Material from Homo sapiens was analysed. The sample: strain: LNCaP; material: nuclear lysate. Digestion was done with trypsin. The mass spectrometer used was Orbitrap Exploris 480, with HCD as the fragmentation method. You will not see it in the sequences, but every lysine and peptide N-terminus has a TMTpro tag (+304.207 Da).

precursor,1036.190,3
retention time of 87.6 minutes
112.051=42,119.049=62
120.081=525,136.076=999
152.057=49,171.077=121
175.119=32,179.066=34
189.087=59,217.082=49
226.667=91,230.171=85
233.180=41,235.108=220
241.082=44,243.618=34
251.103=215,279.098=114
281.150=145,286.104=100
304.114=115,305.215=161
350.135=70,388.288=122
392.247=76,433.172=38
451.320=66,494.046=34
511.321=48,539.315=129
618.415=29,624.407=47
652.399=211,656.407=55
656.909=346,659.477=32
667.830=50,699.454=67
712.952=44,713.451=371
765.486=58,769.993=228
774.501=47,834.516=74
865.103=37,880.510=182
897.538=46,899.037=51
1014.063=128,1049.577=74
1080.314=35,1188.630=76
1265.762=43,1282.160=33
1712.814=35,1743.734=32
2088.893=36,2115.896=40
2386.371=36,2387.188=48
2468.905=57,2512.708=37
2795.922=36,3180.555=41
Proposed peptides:
1) SFILDKIIEEDDAYDFSTDYV - 0.99
PTMs: only the fixed ones
Monoisotopic mass: 3105.5567 Da
Matched intensity: 76%
Backbone bonds with an ion: 14 of 20
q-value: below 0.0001
Protein match: Guanine nucleotide-binding protein-like 3 (GNL3, Q9BVP2)
Position in protein: 529-549
Species: Homo sapiens
Precursor neutral mass: 3105.548 Da
Residues whose order the peaks leave open: Y14-D15, F16-D19, Y20-V21
Fragment assignments: 281.150 y2 | 392.247 b1 | 539.315 b2 | 652.399 b3 | 765.486 b4 | 880.510 b5 | 656.909 b6++ | 713.451 b7++ | 769.993 b8++ | 834.516 b9++ | 899.037 b10++ | 1014.063 b12++ | 1049.577 b13++ | 1188.630 b15++ | 511.321 a2 | 624.407 a3 | 171.077 internal ST-H2O | 189.087 internal ST | 217.082 internal TD | 235.108 internal AY | 251.103 internal YD-CO | 279.098 internal YD | 286.104 internal STD-H2O | 304.114 internal STD | 350.135 internal DAY | 659.477 internal KII | 774.501 internal ILDK | 120.081 immonium F | 136.076 immonium Y | 305.215 intact tag